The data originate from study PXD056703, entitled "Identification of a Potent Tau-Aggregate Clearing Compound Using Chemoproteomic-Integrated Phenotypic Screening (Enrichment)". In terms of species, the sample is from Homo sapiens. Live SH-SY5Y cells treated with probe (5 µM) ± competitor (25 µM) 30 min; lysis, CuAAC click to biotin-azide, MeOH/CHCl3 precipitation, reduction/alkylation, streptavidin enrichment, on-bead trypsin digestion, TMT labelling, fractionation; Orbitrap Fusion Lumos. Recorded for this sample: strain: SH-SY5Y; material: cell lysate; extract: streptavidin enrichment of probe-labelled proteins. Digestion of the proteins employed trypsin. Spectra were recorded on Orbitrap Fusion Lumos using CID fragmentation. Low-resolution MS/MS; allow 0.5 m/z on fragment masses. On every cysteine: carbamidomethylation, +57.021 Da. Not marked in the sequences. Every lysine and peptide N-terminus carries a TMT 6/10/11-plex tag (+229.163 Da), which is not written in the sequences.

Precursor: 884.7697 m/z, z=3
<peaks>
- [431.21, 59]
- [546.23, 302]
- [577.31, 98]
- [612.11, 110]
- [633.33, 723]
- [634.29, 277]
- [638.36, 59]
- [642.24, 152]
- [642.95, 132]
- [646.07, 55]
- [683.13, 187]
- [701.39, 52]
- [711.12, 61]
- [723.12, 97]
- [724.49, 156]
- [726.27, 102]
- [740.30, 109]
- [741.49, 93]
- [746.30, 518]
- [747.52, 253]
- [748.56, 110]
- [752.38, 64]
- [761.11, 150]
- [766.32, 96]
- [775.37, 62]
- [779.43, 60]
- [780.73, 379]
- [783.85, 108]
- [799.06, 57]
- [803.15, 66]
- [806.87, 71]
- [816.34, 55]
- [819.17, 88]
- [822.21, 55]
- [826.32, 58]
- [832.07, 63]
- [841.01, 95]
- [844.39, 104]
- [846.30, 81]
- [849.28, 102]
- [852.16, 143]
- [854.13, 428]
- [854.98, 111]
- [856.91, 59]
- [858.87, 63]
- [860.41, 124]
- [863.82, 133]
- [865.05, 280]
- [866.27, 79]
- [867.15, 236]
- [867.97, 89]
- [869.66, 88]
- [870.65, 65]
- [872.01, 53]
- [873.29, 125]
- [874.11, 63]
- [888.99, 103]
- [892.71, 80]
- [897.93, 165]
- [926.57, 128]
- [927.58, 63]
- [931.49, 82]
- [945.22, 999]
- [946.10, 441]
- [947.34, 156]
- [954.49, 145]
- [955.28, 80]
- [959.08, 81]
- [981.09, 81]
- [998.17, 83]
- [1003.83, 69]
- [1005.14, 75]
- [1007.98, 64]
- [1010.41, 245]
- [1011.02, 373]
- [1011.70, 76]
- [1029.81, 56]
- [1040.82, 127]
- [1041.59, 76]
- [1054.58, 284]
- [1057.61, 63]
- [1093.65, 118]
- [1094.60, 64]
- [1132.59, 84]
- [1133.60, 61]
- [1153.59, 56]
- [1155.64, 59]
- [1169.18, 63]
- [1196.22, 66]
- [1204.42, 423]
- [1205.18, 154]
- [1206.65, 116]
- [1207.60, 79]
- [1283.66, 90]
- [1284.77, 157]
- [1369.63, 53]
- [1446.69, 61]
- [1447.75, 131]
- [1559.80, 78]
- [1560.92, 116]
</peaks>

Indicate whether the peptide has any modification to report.
Yes: oxidation on M11.

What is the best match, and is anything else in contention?
ALYYWNNEYIM(ox)SLISDNAAR (high)

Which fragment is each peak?
y4 at 431.21 | y5 +D at 546.23 | y6 +S at 633.33 | y7 +I at 746.30 | y10 +M(ox)SL at 1093.65 | y11 +I at 1206.65 | y12 +Y at 1369.63 | y14²⁺ +NE at 806.87 | y15²⁺ +N at 863.82 | b3 +ALY at 577.31 | b4 +Y at 740.30 | b5 +W at 926.57 | b8 +NNE at 1283.66 | b9 +Y at 1446.69 | b10 +I at 1559.80 | b10²⁺ at 780.73 | b11²⁺ +M(ox) at 854.13 | b14²⁺ +SLI at 1010.41 | b18²⁺ at 1204.42 | b13-H2O²⁺ at 945.22 | y6 isotope at 634.29 | b5 isotope at 927.58 | y10 isotope at 1094.60 | y11 isotope at 1207.60

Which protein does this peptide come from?
Serine/threonine-protein phosphatase 2A 56 kDa regulatory subunit delta isoform (PPP2R5D, Q14738), residues 422 to 441.